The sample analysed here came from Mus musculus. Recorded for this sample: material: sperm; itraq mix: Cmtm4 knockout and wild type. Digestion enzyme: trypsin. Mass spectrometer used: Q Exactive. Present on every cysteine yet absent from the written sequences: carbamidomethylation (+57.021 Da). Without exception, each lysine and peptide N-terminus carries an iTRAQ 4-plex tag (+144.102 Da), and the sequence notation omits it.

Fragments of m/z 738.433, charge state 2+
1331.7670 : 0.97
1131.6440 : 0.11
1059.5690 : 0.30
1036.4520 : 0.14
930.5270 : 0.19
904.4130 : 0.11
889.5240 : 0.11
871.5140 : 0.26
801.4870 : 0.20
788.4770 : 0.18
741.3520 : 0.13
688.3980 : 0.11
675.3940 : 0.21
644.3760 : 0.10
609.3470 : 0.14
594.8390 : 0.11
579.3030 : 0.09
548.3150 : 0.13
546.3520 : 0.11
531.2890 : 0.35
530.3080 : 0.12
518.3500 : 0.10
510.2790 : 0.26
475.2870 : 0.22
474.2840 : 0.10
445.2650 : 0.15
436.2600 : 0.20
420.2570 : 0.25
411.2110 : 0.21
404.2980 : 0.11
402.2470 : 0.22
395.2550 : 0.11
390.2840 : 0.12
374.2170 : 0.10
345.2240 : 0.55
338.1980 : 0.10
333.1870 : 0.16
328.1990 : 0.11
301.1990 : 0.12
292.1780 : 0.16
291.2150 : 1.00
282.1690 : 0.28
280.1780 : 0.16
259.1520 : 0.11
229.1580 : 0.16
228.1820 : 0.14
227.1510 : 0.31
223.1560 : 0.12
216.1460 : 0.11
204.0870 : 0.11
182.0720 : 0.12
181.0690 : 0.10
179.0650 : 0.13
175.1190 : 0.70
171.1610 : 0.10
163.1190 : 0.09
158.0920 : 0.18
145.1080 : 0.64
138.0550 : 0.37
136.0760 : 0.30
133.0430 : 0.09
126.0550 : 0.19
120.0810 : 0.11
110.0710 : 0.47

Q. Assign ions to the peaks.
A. 175.1190 -> y1 | 345.2240 -> y3 | 688.3980 -> y6 | 801.4870 -> y7 | 930.5270 -> y8 | 1059.5690 -> y9 | 546.3520 -> b2 | 675.3940 -> b3 | 788.4770 -> b4 | 889.5240 -> b5 | 445.2650 -> b5^2 | 1131.6440 -> b7 | 594.8390 -> b8^2 | 158.0920 -> y1-17 | 328.1990 -> y3-17 | 871.5140 -> b5-18 | 436.2600 -> b5-18^2 | 518.3500 -> a2 | 145.1080 -> tag ion

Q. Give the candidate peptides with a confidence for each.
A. KEELTLEGIR [confident, 99%]

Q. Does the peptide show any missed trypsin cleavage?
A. Yes, 1; the enzyme did not cut after K1.